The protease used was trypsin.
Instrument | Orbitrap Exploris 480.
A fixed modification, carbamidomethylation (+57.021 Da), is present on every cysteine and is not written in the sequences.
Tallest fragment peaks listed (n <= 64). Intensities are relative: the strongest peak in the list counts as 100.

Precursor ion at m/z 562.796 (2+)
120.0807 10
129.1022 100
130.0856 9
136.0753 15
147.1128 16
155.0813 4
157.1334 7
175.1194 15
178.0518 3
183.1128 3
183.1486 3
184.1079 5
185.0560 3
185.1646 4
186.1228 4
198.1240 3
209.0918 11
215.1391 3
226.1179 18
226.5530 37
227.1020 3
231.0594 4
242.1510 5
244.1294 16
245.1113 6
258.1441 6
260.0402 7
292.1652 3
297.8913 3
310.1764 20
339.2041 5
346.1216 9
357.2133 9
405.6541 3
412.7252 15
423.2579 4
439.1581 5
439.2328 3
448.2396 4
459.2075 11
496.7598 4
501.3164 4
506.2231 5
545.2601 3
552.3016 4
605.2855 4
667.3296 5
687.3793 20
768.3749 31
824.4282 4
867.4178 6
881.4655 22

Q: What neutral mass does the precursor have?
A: Using (m/z − 1.00728) × 2, the mass is 1123.577 Da.

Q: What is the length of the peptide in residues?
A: 9 amino acid residues.

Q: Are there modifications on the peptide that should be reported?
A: Negative.

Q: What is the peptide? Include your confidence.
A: DKITDEIYK
P(correct): 0.99

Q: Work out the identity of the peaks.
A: {"129.1022": "y1-H2O", "768.3749": "y6", "881.4655": "y7", "310.1764": "y2", "226.1179": "b2-H2O", "147.1128": "y1", "244.1294": "b2", "136.0753": "immonium Y", "459.2075": "internal ITDE", "130.0856": "y1-NH3", "357.2133": "b3", "346.1216": "internal TDE", "339.2041": "b3-H2O", "667.3296": "y5", "423.2579": "y3", "552.3016": "y4", "292.1652": "y2-H2O", "227.1020": "b2-NH3"}

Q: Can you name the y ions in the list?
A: y1, y2, y3, y4, y5, y6 and y7.